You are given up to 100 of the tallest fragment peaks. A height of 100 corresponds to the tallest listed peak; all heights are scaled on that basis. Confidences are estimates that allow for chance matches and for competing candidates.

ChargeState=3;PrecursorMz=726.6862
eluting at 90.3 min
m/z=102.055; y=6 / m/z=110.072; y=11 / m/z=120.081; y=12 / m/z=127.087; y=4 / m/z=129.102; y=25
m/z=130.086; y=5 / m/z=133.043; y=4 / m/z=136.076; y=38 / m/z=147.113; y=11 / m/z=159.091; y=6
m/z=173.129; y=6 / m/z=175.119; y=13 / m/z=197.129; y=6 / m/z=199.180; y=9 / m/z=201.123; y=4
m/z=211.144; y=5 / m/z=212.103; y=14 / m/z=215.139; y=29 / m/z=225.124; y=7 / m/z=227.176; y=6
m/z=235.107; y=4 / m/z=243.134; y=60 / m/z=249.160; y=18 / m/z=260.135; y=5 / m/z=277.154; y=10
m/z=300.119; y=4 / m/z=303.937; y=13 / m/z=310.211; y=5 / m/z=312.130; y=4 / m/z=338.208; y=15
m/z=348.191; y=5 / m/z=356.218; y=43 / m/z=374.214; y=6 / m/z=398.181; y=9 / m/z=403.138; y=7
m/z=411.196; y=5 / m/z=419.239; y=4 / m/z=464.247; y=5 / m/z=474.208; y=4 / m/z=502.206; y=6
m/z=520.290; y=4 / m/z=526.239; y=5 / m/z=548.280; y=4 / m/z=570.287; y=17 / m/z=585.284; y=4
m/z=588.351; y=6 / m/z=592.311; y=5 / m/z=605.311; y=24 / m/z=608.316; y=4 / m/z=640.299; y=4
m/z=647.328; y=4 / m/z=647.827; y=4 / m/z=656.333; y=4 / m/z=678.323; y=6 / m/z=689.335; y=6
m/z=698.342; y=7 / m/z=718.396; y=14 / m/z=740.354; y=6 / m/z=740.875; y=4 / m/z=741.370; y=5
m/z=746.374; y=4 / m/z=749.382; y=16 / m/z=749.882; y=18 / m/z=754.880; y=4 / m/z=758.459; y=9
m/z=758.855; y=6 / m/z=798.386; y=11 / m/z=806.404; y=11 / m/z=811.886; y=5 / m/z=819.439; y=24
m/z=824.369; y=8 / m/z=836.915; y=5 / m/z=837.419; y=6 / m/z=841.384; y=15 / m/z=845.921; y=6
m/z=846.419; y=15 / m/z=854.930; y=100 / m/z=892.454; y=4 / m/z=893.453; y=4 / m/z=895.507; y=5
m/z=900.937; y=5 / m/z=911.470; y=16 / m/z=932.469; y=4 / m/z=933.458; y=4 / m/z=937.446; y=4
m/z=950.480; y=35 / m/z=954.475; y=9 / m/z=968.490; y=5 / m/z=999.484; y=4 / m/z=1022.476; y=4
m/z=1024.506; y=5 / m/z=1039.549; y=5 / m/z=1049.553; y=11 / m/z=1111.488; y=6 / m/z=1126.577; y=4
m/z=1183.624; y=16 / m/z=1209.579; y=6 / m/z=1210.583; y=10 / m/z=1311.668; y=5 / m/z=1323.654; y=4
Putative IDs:
1. LYAYEPSDTALLYDNMK[+43.0058]K (confidence 0.40)
Identified fragments:
102.06 immonium E
129.10 y1-H2O
130.09 y1-NH3
136.08 immonium Y
147.11 y1
249.16 a2
277.15 b2
348.19 b3
640.30 b5
678.32 y5
824.37 b7
841.38 y6
937.45 y7-NH3
954.48 y7
1049.55 y8-H2O
1111.49 b10

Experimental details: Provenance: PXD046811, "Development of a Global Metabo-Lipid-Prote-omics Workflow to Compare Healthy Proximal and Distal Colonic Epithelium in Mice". The sample was sourced from Mus musculus. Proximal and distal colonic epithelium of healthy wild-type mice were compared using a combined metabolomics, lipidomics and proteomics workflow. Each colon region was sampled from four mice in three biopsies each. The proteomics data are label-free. Sample conditions: genotype: wild type; health: healthy. Protein digestion was performed with trypsin. Mass spectrometer: Q Exactive HF-X. Fragmentation method: HCD.